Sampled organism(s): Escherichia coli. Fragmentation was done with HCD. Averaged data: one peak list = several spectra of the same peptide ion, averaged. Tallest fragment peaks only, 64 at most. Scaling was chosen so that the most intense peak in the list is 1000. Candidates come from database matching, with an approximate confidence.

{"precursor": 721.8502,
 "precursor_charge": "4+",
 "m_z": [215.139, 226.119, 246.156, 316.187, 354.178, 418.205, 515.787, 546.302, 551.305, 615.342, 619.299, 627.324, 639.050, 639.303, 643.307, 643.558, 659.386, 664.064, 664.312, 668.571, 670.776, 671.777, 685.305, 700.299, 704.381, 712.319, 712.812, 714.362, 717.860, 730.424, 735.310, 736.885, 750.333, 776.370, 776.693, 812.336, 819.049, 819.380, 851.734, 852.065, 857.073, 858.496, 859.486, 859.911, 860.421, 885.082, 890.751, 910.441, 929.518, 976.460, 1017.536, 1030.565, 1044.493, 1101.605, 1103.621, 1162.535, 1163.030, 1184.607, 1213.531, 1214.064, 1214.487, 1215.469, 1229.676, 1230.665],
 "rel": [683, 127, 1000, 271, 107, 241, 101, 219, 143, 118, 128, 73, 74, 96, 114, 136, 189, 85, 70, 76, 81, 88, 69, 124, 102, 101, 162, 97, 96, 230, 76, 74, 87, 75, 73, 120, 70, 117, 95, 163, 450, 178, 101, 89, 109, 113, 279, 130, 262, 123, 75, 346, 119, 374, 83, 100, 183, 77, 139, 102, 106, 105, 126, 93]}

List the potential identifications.
TLTPQQQHMTSC(cam)NQQATAQALKGDAR
Confidence in the match: confident

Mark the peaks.
y2 at 246.156, y4 at 418.205, y5 at 546.302, y6 at 659.386, y7 at 730.424, y9 at 929.518, y10 at 1030.565, y10^2 at 515.787, y11 at 1101.605, y11^2 at 551.305, y16^2 at 859.911, y17^2 at 910.441, y19^2 at 1044.493, y23^3 at 857.073, y24^3 at 890.751, b2 at 215.139, b3 at 316.187, internal PQ at 226.119, internal PQQ at 354.178, internal PQQQH at 619.299, internal PQQQHM at 750.333, y16^2 M+1 at 860.421

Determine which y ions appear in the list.
y2, y4, y5, y6, y7, y9, y10, y11, y16, y17, y19, y23 and y24.